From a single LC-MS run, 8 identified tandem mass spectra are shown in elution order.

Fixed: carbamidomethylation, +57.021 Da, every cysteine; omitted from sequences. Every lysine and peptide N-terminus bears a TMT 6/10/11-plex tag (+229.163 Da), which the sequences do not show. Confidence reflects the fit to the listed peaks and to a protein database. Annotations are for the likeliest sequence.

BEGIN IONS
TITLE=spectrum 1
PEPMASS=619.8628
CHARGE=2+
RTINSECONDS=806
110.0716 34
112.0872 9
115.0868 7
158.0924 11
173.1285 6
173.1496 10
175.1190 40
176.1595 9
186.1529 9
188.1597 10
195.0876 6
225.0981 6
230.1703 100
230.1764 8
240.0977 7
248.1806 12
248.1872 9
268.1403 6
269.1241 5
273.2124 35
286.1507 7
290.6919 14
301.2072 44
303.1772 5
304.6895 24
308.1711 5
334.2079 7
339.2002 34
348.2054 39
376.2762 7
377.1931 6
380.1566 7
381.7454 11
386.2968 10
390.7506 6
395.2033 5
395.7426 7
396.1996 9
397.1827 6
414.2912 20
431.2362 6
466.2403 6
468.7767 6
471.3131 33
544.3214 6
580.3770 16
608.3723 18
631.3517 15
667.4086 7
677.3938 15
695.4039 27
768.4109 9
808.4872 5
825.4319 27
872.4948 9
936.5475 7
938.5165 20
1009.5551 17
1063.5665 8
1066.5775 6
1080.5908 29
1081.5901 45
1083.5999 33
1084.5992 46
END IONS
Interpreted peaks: 175.1190: y1 +R | 303.1772: y2 +Q | 431.2362: y3 +Q | 544.3214: y4 +I | 631.3517: y5 +S | 768.4109: y6 +H | 825.4319: y7 +G | 938.5165: y8 +L | 301.2072: b1 +A | 414.2912: b2 +L | 471.3131: b3 +G | 608.3723: b4 +H | 304.6895: b4^2 | 695.4039: b5 +S | 348.2054: b5^2 | 808.4872: b6 +I | 936.5475: b7 +Q | 468.7767: b7^2 | 158.0924: y1-NH3 | 286.1507: y2-NH3 | 677.3938: b5-H2O | 339.2002: b5-H2O^2 | 395.7426: b6-H2O^2 | 273.2124: a1 | 386.2968: a2 | 580.3770: a4 | 667.4086: a5 | 195.0876: GH internal | 225.0981: HS internal | 308.1711: LGH internal | 395.2033: LGHS internal | 466.2403: HSIQ internal | 110.0716: imm. H | 112.0872: imm. R-NH3 | 230.1703: whole tag
Match: ALGHSIQQR [confident, 99%]
Theoretical neutral mass: 1237.7094 Da
Bonds covered: 8 of 8

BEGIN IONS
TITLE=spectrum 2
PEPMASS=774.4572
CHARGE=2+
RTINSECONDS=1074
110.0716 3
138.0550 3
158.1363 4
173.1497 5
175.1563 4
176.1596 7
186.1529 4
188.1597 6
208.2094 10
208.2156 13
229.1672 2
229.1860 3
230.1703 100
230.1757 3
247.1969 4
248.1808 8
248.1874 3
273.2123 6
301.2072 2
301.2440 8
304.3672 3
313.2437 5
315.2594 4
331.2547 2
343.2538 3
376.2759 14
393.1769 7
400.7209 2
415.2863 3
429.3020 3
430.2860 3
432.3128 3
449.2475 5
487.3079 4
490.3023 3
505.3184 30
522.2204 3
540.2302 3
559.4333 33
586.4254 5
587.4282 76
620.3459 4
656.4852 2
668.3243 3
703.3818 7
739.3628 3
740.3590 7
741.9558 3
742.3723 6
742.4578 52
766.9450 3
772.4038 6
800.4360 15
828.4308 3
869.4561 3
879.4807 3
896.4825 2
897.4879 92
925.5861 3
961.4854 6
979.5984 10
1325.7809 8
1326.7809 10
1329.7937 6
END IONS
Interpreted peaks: 376.2759: y1 +K | 505.3184: y2 +E | 620.3459: y3 +D | 961.4854: y6 +PPM[Oxidation] | 587.4282: b1 +K | 487.3079: y2-H2O | 703.3818: y4-CH4SO | 800.4360: y5-CH4SO | 897.4879: y6-CH4SO | 979.5984: b5-CH4SO | 559.4333: a1 | 656.4852: a2 | 742.4578: prec-CH4SO^2 | 230.1703: whole tag
Match: KPPM[Oxidation]DEK [probable, 95%]
Theoretical neutral mass: 1546.8998 Da
Bonds covered: 4 of 6

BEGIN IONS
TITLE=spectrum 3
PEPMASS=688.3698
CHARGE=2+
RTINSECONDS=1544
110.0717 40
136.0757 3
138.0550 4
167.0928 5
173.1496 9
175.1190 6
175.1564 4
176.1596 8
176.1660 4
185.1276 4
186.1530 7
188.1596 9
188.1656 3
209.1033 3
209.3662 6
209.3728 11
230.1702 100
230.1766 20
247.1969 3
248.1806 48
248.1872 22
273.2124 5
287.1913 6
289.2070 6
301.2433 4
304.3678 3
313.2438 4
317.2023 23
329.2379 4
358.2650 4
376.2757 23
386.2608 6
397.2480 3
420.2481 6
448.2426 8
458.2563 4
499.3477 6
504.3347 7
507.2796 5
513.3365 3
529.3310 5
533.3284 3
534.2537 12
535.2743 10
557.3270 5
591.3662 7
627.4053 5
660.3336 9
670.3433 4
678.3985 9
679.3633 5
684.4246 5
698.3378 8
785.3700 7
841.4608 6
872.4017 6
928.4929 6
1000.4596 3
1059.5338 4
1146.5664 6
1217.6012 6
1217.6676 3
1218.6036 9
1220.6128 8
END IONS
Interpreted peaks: 376.2757: y1 +K | 504.3347: y2 +Q | 591.3662: y3 +S | 678.3985: y4 +S | 841.4608: y5 +Y | 928.4929: y6 +S | 1059.5338: y7 +M | 317.2023: b1 +S | 448.2426: b2 +M | 535.2743: b3 +S | 698.3378: b4 +Y | 785.3700: b5 +S | 872.4017: b6 +S | 1000.4596: b7 +Q | 358.2650: y1-H2O | 289.2070: a1 | 420.2481: a2 | 507.2796: a3 | 670.3433: a4 | 679.3633: prec-H2O^2 | 136.0757: imm. Y | 230.1702: whole tag
Match: SMSYSSQK [confident, 99%]
Theoretical neutral mass: 1374.7219 Da
Bonds covered: 7 of 7

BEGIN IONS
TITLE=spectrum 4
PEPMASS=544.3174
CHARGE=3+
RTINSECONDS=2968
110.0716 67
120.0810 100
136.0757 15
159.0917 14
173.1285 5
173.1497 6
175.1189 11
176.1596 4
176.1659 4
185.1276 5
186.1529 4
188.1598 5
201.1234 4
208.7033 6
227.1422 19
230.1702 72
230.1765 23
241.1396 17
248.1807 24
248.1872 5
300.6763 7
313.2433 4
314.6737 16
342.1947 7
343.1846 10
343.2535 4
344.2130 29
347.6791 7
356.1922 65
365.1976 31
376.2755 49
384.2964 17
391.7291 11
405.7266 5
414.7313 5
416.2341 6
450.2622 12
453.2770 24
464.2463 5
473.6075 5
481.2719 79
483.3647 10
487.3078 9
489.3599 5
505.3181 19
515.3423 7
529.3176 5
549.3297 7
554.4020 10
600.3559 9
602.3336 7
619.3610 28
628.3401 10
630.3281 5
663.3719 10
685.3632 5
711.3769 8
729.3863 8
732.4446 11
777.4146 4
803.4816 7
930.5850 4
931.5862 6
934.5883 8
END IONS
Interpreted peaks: 376.2755: y1 +K | 505.3181: y2 +E | 619.3610: y3 +N | 732.4446: y4 +L | 803.4816: y5 +A | 344.2130: b1 +N | 481.2719: b2 +H | 241.1396: b2^2 | 628.3401: b3 +F | 314.6737: b3^2 | 729.3863: b4 +T | 365.1976: b4^2 | 414.7313: b5^2 +V | 487.3078: y2-H2O | 602.3336: y3-NH3 | 464.2463: b2-NH3 | 711.3769: b4-H2O | 356.1922: b4-H2O^2 | 405.7266: b5-H2O^2 | 453.2770: a2 | 173.1285: TV-CO internal | 185.1276: AL internal | 201.1234: TV internal | 110.0716: imm. H | 120.0810: imm. F | 230.1702: whole tag
Match: NHFTVALNEK [confident, 99%]
Theoretical neutral mass: 1629.9244 Da
Bonds covered: 9 of 9

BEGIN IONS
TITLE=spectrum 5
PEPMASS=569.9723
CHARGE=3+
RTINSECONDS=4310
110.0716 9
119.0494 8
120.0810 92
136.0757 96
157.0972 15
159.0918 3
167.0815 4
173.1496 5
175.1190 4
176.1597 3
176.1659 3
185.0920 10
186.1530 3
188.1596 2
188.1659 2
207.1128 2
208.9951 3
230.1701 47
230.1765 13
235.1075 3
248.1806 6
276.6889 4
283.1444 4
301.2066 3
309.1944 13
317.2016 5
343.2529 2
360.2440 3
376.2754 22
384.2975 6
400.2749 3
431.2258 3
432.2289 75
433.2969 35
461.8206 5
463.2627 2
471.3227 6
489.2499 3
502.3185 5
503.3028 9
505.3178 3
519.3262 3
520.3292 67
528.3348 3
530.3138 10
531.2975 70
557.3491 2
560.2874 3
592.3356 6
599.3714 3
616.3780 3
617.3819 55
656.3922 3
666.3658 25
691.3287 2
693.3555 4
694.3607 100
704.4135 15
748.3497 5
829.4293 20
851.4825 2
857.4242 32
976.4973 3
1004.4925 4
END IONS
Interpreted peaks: 376.2754: y1 +K | 433.2969: y2 +G | 520.3292: y3 +S | 617.3819: y4 +P | 309.1944: y4^2 | 704.4135: y5 +S | 851.4825: y6 +F | 317.2016: b1 +S | 432.2289: b2 +D | 531.2975: b3 +V | 694.3607: b4 +Y | 857.4242: b5 +Y | 1004.4925: b6 +F | 502.3185: y3-H2O | 599.3714: y4-H2O | 503.3028: a3 | 666.3658: a4 | 829.4293: a5 | 976.4973: a6 | 157.0972: SP-CO internal | 167.0815: SP-H2O internal | 185.0920: SP internal | 207.1128: FS-CO internal | 235.1075: FS internal | 120.0810: imm. F | 136.0757: imm. Y | 230.1701: whole tag
Match: SDVYYFSPSGK [confident, 99%]
Theoretical neutral mass: 1706.8921 Da
Bonds covered: 10 of 10

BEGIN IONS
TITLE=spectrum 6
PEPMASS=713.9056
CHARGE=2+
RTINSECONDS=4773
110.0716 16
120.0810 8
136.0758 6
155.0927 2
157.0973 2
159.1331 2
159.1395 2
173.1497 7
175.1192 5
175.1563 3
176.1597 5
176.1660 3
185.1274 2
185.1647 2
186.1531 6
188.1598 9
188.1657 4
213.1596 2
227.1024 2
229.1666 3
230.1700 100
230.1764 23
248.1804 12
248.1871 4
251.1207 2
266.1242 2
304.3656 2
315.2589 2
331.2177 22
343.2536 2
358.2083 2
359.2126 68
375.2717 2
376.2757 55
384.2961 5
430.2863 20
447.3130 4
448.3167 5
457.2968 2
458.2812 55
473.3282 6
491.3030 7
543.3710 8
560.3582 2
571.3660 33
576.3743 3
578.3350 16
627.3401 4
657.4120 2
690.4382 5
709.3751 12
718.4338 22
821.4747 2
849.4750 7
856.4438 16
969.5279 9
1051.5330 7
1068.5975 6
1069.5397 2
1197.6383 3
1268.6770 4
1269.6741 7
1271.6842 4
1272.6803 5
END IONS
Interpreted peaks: 376.2757: y1 +K | 491.3030: y2 +D | 578.3350: y3 +S | 709.3751: y4 +M | 856.4438: y5 +F | 969.5279: y6 +I | 1068.5975: y7 +V | 359.2126: b1 +E | 458.2812: b2 +V | 571.3660: b3 +I | 718.4338: b4 +F | 849.4750: b5 +M | 1051.5330: b7 +SD | 331.2177: a1 | 430.2863: a2 | 543.3710: a3 | 690.4382: a4 | 821.4747: a5 | 185.1647: VI-CO internal | 213.1596: VI internal | 120.0810: imm. F | 230.1700: whole tag
Match: EVIFMSDK [confident, 99%]
Theoretical neutral mass: 1425.7943 Da
Bonds covered: 7 of 7

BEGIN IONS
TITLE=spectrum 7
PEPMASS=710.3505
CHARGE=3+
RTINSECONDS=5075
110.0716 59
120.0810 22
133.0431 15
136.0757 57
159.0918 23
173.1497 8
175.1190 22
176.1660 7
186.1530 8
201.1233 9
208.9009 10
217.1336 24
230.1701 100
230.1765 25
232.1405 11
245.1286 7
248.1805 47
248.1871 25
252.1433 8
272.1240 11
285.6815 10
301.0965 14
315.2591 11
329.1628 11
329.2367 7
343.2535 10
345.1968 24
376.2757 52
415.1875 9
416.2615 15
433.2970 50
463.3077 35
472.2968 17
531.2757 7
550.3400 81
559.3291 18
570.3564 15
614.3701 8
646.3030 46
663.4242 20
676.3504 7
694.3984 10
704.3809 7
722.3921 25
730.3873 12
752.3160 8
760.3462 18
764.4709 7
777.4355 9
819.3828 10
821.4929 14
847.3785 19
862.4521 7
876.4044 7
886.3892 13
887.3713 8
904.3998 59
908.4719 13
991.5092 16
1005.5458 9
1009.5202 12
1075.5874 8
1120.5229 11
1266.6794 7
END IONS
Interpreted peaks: 376.2757: y1 +K | 463.3077: y2 +S | 550.3400: y3 +S | 663.4242: y4 +I | 764.4709: y5 +T | 821.4929: y6 +G | 345.1968: b1 +D | 531.2757: b2 +W | 646.3030: b3 +D | 760.3462: b4 +N | 847.3785: b5 +S | 904.3998: b6 +G | 676.3504: y11-H2O^2 | 886.3892: b6-H2O | 887.3713: b6-NH3 | 819.3828: a5 | 876.4044: a6 | 120.0810: imm. F | 133.0431: imm. C(cam) | 159.0918: imm. W | 230.1701: whole tag
Match: DWDNSGPFCGTISSK [confident, 99%]
Theoretical neutral mass: 2128.0301 Da
Bonds covered: 12 of 14

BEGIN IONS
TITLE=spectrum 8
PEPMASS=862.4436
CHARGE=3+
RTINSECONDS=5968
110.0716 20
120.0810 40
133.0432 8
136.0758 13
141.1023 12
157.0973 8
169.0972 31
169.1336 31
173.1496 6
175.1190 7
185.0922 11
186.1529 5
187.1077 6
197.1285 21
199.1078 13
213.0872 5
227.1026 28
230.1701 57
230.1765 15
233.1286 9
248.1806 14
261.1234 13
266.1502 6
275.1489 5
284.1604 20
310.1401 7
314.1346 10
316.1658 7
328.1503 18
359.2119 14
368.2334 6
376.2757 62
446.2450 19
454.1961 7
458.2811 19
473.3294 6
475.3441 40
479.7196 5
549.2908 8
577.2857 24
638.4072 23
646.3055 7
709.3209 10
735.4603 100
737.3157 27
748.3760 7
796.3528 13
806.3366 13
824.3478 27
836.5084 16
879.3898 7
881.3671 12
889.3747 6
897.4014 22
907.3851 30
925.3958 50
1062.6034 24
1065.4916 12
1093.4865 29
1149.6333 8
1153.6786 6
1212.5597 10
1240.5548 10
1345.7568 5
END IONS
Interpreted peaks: 376.2757: y1 +K | 475.3441: y2 +V | 638.4072: y3 +Y | 735.4603: y4 +P | 368.2334: y4^2 | 836.5084: y5 +T | 1062.6034: y7 +PE | 1149.6333: y8 +S | 1345.7568: y10 +PV | 359.2119: b1 +E | 446.2450: b2 +S | 577.2857: b3 +M | 737.3157: b4 +C | 824.3478: b5 +S | 925.3958: b6 +T | 1093.4865: b8 +PA | 1240.5548: b9 +F | 806.3366: b5-H2O | 907.3851: b6-H2O | 549.2908: a3 | 709.3209: a4 | 796.3528: a5 | 897.4014: a6 | 1065.4916: a8 | 1212.5597: a9 | 141.1023: PA-CO internal | 157.0973: SP-CO internal | 169.0972: PA internal | 169.1336: PV-CO internal | 185.0922: SP internal | 187.1077: VS internal | 197.1285: PV internal | 199.1078: TP internal | 227.1026: PE internal | 233.1286: PY-CO internal | 261.1234: PY internal | 266.1502: PVS-H2O internal | 284.1604: PVS internal | 310.1401: PET-H2O internal | 314.1346: SPE internal | 316.1658: PAF internal | 328.1503: PET internal | 120.0810: imm. F | 133.0432: imm. C(cam) | 136.0758: imm. Y | 230.1701: whole tag
Match: ESMCSTPAFPVSPETPYVK [confident, 99%]
Theoretical neutral mass: 2584.2959 Da
Bonds covered: 15 of 18

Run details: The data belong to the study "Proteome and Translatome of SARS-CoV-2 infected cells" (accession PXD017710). Sample species: Homo sapiens. Recorded for this sample: run type: fraction series; material: cells; fraction: 5. Cleavage enzyme: trypsin. Fragmentation: HCD; instrument: Q Exactive HF.